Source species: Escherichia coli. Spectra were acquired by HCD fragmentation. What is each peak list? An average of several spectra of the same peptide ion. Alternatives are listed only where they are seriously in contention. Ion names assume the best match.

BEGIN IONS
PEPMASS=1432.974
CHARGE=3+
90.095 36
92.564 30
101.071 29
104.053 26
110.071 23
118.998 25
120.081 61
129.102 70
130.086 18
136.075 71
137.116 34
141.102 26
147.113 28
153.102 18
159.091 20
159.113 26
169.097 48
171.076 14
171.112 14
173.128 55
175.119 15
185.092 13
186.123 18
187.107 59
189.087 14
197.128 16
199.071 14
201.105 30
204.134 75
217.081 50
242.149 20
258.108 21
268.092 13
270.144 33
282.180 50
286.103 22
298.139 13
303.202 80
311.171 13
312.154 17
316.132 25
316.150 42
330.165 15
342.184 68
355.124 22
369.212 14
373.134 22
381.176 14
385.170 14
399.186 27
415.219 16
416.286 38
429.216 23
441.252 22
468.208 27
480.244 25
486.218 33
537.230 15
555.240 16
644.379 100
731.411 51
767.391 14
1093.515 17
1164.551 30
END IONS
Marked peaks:
m/z 147.11: y1 +K
m/z 204.13: y2 +G
m/z 303.20: y3 +V
m/z 416.29: y4 +I
m/z 644.38: y6 +PM
m/z 731.41: y7 +S
m/z 1093.52: y10 +C[+57.0215]CV
m/z 1164.55: y11 +A
m/z 187.11: b2 +VS
m/z 415.22: b4 +ID
m/z 129.10: y1-H2O
m/z 130.09: y1-NH3
m/z 186.12: y2-H2O
m/z 169.10: b2-H2O
m/z 282.18: b3-H2O
m/z 159.11: a2
m/z 171.08: int. TS-H2O
m/z 185.09: int. SP
m/z 189.09: int. TS
m/z 199.07: int. DT-H2O
m/z 217.08: int. DT
m/z 242.15: int. LQ
m/z 298.14: int. SID-H2O
m/z 312.15: int. IDT-H2O
m/z 316.13: int. SPM
m/z 316.15: int. SID
m/z 330.17: int. IDT
m/z 342.18: int. PMI
m/z 429.22: int. SPMI
m/z 441.25: int. PMIV
m/z 101.07: immonium Q
m/z 104.05: immonium M
m/z 120.08: immonium F
m/z 136.08: immonium Y
Candidates, best first:
* VSIDTSSLQYENDDLMRPDFN[+0.9840]NDDYAIAC[+57.0215]CVSPMIVGK, 30%
* VSIDTSSLQYENDDLMRPDFNN[+0.9840]DDYAIAC[+57.0215]CVSPMIVGK, 30%
* VSIDTSSLQYEN[+0.9840]DDLMRPDFNNDDYAIAC[+57.0215]CVSPMIVGK, 25%
Too few site-determining ions to place the modification firmly.
Protein: Formate acetyltransferase 1 (pflB, P09373) | Protein positions: 391-428